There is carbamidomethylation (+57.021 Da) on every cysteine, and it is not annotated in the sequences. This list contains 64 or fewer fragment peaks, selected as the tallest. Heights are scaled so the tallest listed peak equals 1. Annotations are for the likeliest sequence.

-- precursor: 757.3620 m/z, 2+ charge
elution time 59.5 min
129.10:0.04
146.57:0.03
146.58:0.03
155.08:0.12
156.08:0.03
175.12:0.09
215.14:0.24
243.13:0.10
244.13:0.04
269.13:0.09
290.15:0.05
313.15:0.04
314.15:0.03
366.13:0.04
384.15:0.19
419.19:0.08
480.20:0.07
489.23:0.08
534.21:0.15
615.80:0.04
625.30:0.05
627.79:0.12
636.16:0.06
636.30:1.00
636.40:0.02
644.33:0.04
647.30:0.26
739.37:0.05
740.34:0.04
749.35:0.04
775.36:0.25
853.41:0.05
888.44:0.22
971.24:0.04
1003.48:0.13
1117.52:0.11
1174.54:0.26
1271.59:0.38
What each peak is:
175.12 y1
290.15 y2
419.19 y3
534.21 y4
647.30 y5
775.36 y6
888.44 y7
1003.48 y8
1117.52 y9
1174.54 y10
1271.59 y11
636.30 y11++
243.13 b2
739.37 b7
627.79 y11-NH3++
215.14 a2
155.08 int. PG
269.13 int. PGN
625.30 int. PGNDLQ
Putative peptide: IEPGNDLQLDEDR (0.99)
Mods: none; Precursor mass error: +2.5 ppm; Share of listed intensity explained: 80%; From protein: Calcium-transporting ATPase (si:dkey-28b4.8, F1Q7N8); Position in protein: 999-1011; Organism: Danio rerio; Peptide ends: one end was not made by the enzyme; Residues whose order the peaks leave open: I1-E2

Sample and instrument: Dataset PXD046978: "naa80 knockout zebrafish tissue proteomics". The analysed material came from Danio rerio. Sample conditions: material: gut; genotype: wild type. For digestion, trypsin was used. These are HCD spectra acquired on Orbitrap Exploris 480.